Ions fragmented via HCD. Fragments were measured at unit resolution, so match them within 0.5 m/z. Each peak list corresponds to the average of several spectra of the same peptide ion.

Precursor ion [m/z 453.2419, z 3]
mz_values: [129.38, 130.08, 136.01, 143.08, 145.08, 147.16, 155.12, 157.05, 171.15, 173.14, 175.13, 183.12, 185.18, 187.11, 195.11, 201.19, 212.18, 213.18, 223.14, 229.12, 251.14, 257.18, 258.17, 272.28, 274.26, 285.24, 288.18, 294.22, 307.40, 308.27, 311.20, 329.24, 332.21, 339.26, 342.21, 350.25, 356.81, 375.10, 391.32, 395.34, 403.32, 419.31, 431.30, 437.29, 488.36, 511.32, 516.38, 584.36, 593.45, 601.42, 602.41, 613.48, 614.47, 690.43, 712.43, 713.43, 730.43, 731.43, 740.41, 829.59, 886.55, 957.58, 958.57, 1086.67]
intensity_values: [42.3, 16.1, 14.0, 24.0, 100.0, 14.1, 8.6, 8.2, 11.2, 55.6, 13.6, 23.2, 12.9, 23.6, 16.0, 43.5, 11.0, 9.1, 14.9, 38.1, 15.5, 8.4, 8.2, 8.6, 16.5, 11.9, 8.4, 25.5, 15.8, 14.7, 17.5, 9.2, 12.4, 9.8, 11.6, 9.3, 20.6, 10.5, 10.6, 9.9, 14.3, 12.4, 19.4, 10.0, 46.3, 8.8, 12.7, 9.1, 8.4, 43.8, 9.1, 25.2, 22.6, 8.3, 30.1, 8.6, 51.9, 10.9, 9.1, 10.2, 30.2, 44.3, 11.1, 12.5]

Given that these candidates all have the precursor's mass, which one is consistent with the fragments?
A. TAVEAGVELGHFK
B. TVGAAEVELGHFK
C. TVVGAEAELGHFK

Answer: A (TAVEAGVELGHFK). The counts of b and y ions that match are 13 for A, 11 for B and 8 for C.

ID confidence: 0.99
Assignments: 145.08 a2+; 147.16 y1+; 155.12 b2-H2O+; 173.14 b2+; 201.19 b4++; 272.28 b3+; 294.22 y2+; 431.30 y3+; 488.36 y4+; 511.32 b6-H2O+; 584.36 y5-NH3+ or y11-H2O++; 593.45 y11++; 601.42 y5+; 602.41 y5+ M+1; 730.43 y6+; 731.43 y6+ M+1; 829.59 y7+; 886.55 y8+; 957.58 y9+; 958.57 y9+ M+1; 1086.67 y10+